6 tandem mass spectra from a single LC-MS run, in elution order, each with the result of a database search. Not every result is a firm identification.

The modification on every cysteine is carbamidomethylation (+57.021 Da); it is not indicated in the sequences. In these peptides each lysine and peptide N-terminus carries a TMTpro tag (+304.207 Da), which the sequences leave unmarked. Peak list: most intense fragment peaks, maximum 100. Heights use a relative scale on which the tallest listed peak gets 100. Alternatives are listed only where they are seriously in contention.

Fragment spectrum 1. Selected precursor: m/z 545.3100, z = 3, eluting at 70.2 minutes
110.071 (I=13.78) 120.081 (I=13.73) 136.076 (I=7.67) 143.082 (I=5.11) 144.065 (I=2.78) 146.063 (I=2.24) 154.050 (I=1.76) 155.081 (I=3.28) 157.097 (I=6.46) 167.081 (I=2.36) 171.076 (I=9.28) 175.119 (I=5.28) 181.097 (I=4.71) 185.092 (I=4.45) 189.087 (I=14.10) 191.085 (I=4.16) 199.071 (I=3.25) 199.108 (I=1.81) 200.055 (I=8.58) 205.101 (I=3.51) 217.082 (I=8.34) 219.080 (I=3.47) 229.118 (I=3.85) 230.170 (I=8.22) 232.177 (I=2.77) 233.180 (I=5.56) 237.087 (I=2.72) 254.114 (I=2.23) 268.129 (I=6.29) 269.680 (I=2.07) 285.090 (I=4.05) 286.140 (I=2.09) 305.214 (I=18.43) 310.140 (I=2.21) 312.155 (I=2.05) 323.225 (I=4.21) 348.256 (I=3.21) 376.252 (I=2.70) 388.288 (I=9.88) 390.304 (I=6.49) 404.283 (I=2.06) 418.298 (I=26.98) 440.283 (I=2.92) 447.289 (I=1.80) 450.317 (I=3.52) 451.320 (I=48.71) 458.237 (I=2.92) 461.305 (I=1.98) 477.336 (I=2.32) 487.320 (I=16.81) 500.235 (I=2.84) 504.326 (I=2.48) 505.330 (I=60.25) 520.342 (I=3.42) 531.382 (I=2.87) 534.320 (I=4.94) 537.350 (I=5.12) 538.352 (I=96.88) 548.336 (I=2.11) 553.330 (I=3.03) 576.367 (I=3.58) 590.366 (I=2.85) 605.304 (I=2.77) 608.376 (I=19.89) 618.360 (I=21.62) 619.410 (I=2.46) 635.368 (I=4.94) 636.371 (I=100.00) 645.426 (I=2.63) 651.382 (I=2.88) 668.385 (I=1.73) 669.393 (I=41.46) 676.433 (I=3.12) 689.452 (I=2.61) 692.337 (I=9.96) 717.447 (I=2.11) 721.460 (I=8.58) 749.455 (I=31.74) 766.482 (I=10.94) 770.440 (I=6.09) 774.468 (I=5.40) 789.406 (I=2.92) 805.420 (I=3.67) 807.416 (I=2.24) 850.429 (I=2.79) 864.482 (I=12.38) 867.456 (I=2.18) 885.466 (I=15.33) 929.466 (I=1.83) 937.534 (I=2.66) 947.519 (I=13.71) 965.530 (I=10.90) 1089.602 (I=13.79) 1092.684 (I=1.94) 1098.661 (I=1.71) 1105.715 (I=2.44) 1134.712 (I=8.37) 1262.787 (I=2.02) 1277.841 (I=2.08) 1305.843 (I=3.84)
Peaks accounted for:
* 451.320 = y_1
* 538.352 = y_2
* 269.680 = y_2++
* 669.393 = y_3
* 505.330 = b_2
* 576.367 = b_3
* 965.530 = b_6
* 520.342 = y_2-H2O
* 651.382 = y_3-H2O
* 487.320 = b_2-H2O
* 947.519 = b_6-H2O
* 477.336 = a_2
* 937.534 = a_6
* 305.214 = tag ion
Best candidate: SLAEM(ox)LMSK
Reliability: 50%
Neutral mass: 1632.908 Da

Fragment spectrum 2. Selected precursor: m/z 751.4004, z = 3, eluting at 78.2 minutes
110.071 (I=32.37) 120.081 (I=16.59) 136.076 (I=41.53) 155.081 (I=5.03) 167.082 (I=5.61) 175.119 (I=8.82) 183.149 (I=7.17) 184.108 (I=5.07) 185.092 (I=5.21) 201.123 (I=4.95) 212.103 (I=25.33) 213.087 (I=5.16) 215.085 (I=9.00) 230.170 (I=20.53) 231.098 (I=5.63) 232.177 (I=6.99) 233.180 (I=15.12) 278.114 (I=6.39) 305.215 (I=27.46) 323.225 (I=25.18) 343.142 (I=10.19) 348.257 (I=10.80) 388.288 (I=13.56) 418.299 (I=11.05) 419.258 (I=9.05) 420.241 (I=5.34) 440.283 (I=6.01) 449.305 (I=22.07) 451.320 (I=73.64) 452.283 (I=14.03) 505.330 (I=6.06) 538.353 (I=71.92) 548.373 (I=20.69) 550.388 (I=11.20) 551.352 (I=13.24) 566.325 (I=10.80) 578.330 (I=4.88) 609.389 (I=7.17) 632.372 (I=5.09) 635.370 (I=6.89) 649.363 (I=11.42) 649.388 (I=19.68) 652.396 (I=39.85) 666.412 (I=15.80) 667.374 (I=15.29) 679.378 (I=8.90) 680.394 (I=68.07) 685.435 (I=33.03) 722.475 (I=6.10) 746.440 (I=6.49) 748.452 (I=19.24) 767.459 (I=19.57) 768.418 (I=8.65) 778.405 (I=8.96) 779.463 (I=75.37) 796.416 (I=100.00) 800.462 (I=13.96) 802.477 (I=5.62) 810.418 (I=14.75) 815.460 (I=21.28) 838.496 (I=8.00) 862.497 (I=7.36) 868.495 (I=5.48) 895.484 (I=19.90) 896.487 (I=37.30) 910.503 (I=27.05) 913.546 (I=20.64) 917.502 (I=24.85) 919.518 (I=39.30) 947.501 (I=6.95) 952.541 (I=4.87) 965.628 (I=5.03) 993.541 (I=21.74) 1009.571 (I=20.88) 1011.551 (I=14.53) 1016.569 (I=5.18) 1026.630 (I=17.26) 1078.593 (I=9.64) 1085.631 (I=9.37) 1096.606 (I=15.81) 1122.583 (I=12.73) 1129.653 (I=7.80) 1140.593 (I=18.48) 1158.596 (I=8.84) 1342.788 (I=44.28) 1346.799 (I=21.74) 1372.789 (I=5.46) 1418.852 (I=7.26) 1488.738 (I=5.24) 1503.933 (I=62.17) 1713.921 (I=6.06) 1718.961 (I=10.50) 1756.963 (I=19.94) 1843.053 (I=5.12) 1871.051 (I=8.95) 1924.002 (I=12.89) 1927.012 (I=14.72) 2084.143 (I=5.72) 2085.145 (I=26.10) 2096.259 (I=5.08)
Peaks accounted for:
* 451.320 = y_1
* 538.353 = y_2
* 652.396 = y_3
* 815.460 = y_4
* 419.258 = b_1
* 566.325 = b_2
* 667.374 = b_3
* 796.416 = b_4
* 895.484 = b_5
* 635.370 = y_3-NH3
* 649.363 = b_3-H2O
* 778.405 = b_4-H2O
* 768.418 = a_4
* 343.142 = internal PNM
* 120.081 = immonium F
* 136.076 = immonium Y
* 305.215 = tag ion
Best candidate: NFTEVLSPNMYNSK
Reliability: 99%
Backbone bonds with an ion: 9 of 13; Source protein: threonine--tRNA ligase (Tars3, A0A8I6AAW1); Protein positions: 435-448; Species: Rattus norvegicus; Neutral mass: 2251.179 Da

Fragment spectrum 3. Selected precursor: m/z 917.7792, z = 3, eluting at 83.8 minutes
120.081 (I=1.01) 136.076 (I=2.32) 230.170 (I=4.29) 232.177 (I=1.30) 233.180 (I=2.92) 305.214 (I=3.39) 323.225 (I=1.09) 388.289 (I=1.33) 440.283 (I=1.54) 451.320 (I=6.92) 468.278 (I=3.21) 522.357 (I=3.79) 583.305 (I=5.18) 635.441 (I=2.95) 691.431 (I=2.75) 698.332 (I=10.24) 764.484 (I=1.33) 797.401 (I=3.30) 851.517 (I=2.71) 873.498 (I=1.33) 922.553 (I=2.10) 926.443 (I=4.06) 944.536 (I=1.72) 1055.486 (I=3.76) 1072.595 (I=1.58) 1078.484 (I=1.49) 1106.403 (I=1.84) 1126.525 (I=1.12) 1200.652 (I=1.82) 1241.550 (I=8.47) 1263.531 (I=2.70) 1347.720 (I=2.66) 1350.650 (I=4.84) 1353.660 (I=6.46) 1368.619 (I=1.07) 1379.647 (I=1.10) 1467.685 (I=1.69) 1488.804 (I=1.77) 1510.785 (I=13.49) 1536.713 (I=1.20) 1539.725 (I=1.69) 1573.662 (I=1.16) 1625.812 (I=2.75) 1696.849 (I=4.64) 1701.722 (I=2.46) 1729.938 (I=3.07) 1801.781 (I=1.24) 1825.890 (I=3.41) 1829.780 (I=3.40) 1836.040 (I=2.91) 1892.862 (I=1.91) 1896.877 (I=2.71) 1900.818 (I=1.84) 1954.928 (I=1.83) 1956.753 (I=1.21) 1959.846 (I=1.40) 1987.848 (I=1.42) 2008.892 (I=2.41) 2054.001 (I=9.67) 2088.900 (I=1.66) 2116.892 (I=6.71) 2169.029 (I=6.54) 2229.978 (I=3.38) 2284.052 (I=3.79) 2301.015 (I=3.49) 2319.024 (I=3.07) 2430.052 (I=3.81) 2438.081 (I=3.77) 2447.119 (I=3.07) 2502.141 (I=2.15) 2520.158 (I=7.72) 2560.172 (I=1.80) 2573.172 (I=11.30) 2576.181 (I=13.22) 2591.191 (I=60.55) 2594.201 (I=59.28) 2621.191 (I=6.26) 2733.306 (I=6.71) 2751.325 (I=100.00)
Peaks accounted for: none made
Best candidate: no confident match
Neutral mass: 2750.316 Da

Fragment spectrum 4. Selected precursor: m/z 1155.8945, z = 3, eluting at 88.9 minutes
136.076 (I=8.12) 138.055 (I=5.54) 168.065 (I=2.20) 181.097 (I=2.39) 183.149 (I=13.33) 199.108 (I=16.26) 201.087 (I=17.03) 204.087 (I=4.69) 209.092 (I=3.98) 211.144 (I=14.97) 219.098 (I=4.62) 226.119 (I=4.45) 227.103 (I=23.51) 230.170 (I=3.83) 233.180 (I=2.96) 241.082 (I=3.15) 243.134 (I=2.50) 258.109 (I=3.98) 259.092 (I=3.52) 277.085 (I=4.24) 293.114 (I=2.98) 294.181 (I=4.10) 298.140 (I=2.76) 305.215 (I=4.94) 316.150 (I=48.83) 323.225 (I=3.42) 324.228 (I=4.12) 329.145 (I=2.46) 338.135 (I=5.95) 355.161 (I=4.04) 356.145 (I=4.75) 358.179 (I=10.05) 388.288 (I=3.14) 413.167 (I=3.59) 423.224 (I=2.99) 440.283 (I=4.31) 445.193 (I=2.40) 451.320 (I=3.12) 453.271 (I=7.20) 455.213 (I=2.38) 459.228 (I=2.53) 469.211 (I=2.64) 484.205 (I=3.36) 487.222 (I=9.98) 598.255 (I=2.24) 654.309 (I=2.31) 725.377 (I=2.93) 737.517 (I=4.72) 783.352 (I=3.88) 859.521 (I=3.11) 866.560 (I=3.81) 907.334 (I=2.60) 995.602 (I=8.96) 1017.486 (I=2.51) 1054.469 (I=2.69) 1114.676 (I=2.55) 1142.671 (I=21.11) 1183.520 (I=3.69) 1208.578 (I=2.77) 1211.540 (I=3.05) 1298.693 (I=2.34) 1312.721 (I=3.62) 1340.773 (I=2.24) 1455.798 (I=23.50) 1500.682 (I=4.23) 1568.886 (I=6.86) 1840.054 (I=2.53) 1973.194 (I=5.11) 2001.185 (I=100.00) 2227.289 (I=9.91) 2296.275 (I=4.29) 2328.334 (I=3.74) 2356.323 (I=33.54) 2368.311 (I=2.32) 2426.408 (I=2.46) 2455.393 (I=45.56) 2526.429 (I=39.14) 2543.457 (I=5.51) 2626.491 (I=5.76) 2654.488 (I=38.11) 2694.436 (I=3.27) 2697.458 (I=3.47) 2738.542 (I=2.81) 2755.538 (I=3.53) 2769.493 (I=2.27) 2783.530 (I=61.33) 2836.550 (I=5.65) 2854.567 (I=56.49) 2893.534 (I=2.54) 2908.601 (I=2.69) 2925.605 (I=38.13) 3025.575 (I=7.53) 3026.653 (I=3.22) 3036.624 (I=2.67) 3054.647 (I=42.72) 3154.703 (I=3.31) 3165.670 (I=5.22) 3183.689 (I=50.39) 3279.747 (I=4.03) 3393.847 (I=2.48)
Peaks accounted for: none made
Best candidate: not identified
Neutral mass: 3464.662 Da

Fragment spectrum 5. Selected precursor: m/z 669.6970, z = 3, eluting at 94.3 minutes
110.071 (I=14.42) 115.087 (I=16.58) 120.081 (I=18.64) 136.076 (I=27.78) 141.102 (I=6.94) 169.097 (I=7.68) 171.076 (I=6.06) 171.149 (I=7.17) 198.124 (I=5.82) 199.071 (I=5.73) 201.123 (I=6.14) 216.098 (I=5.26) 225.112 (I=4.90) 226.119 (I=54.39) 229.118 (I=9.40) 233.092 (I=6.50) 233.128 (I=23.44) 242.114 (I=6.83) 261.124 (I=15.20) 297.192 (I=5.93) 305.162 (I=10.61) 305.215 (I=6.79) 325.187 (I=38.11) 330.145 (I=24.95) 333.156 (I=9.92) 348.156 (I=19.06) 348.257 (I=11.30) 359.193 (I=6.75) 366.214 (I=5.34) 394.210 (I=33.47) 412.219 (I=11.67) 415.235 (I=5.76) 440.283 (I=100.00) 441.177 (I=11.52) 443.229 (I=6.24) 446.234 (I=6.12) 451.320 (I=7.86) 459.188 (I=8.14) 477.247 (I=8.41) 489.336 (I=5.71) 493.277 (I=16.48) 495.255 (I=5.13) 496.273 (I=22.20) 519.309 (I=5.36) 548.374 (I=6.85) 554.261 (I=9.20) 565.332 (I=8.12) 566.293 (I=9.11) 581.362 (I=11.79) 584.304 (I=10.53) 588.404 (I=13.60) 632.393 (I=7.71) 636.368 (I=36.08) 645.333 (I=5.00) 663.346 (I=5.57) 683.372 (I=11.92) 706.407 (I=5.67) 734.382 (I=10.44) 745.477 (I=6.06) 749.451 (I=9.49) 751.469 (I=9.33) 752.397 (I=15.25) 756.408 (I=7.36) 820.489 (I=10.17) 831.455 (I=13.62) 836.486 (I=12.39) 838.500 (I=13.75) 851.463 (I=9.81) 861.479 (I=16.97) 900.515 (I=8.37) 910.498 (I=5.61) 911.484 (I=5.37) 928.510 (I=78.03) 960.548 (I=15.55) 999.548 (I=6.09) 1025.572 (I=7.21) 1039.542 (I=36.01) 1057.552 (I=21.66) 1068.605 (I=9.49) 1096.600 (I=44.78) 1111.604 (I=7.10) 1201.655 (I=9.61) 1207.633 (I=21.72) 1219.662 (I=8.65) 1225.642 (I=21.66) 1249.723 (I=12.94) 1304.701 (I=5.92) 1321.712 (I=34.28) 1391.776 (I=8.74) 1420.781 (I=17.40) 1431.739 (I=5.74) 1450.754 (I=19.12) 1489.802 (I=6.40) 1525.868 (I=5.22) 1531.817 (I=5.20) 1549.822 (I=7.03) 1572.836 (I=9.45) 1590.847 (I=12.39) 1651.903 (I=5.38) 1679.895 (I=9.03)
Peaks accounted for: none made
Best candidate: no peptide assigned
Neutral mass: 2006.069 Da

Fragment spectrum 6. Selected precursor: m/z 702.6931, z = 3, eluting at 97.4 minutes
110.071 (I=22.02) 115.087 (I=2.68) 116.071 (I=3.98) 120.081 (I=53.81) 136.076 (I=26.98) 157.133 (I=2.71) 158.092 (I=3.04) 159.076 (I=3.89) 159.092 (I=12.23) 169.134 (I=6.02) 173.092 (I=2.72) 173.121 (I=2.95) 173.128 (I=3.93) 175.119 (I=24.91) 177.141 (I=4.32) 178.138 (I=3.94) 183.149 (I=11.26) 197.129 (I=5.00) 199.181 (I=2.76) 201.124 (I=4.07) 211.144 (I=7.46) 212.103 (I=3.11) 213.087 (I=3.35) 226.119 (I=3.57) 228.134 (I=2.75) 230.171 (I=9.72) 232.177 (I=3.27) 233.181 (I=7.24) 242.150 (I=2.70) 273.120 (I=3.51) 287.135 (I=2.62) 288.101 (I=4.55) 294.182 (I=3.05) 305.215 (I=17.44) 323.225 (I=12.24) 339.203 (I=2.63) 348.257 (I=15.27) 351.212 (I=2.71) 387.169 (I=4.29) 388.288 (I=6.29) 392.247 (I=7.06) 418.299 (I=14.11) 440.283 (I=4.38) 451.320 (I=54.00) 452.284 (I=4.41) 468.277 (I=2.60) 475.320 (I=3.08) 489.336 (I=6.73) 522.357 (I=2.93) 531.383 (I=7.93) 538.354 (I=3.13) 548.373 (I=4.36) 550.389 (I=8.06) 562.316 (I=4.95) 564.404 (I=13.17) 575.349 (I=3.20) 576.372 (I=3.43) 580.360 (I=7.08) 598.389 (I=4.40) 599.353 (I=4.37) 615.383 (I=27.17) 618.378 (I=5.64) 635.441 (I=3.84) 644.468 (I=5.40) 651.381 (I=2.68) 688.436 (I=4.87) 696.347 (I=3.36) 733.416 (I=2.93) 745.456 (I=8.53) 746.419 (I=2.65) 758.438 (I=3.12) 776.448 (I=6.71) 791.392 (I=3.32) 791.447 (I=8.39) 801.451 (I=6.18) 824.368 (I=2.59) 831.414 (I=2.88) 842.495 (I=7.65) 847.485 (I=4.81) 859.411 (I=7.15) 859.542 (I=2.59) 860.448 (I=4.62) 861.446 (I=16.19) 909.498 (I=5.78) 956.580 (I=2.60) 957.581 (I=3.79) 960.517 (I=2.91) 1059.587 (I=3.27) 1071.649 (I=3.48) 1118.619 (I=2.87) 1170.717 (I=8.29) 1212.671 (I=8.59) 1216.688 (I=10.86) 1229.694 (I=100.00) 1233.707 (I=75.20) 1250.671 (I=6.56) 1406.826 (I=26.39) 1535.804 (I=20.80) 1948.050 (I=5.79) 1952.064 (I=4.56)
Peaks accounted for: none made
Best candidate: no peptide assigned
Neutral mass: 2105.057 Da

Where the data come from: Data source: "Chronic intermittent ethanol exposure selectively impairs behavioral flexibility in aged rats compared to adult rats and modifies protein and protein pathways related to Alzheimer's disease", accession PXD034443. Origin (species): Rattus norvegicus. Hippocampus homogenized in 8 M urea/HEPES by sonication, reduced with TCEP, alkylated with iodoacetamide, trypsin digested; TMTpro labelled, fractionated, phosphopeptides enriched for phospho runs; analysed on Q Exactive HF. Experimental condition: material: hippocampus; time: aged (70 weeks old at start); tmt mix: ethanol gavage and water gavage rats; fraction: 12. Peptides were produced with trypsin as the protease. The mass spectrometer used for acquisition was Q Exactive HF.